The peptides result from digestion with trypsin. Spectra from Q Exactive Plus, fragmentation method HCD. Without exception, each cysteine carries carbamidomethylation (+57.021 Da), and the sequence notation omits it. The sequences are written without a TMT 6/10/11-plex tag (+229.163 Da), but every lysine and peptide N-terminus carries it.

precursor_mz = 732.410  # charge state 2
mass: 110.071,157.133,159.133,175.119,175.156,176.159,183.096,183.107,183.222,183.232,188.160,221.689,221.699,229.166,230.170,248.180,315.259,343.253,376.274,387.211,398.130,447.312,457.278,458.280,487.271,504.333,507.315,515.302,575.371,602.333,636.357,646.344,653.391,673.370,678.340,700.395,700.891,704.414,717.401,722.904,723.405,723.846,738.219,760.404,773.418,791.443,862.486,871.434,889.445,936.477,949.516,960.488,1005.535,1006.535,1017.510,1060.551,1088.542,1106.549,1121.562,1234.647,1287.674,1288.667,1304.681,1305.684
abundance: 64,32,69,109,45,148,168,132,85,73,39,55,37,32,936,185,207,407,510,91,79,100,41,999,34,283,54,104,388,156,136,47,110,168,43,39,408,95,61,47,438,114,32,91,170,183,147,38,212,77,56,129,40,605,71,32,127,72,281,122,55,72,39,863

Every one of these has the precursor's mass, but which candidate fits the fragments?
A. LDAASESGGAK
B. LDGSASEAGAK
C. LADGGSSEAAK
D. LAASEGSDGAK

Answer: B (LDGSASEAGAK). Matched b and y ions by option: 10 for A, 20 for B, 6 for C and 8 for D.

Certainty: 99%
Explained peaks: 376.274 y_1 | 447.312 y_2 | 504.333 y_3 | 575.371 y_4 | 704.414 y_5 | 791.443 y_6 | 862.486 y_7 | 949.516 y_8 | 1006.535 y_9 | 1121.562 y_10 | 343.253 b_1 | 458.280 b_2 | 515.302 b_3 | 602.333 b_4 | 673.370 b_5 | 760.404 b_6 | 889.445 b_7 | 960.488 b_8 | 1017.510 b_9 | 1088.542 b_10 | 871.434 b_7-H2O | 315.259 a_1 | 1060.551 a_10 | 723.405 p-H2O++ | 230.170 tag ion